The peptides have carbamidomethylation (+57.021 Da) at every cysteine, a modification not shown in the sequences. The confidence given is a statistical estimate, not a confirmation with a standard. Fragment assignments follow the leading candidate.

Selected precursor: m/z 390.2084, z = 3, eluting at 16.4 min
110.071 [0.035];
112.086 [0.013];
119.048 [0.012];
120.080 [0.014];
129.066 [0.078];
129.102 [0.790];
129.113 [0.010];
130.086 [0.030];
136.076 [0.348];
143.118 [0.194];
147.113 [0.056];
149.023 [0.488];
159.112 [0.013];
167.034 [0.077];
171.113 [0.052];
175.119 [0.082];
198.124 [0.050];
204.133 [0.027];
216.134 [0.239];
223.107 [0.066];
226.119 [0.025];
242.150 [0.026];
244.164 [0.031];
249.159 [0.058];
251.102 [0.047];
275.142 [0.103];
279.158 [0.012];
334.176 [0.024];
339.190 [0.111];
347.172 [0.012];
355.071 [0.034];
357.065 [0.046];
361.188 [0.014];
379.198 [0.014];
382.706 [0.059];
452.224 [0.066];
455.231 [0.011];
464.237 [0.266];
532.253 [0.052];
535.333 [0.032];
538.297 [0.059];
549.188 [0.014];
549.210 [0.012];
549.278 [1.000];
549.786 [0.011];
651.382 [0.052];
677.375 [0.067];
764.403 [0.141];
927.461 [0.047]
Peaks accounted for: y1 = 175.12, y4 = 452.22, y5 = 549.28, y5(2+) = 275.14, y6 = 677.38, y6(2+) = 339.19, y7 = 764.40, y7(2+) = 382.71, y8 = 927.46, y8(2+) = 464.24, b2 = 129.07, b3 = 242.15, y5-NH3 = 532.25, y8-H2O(2+) = 455.23, b8-NH3(2+) = 379.20, internal-GI-CO = 143.12, internal-GI = 171.11, internal-SK-H2O = 198.12, internal-SK = 216.13, internal-YS-CO = 223.11, internal-YS = 251.10, internal-GIY = 334.18, Imm-R-NH3 = 112.09, Imm-R = 129.11, Imm-Y = 136.08
Call: AGIYSKPGGYR (confident, 99%)
Precursor mass error: -0.2 ppm | Share of listed intensity explained: 62% | Bond coverage: 7 of 10 | Protein match: Guanylate-binding protein 1 (GBP1, P32455) | Residues: 424-434 | Taxon: Homo sapiens | Neutral mass: 1167.603 Da

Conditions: This one is from Homo sapiens. Experimental condition: strain: LN308 glioblastoma cell line; material: conditioned medium (secretome); medium: serum-free DMEM; extract: ethanol-precipitated proteins, tryptic digest. The enzyme used for digestion was trypsin. Tandem mass spectra were obtained on Q Exactive by means of HCD fragmentation.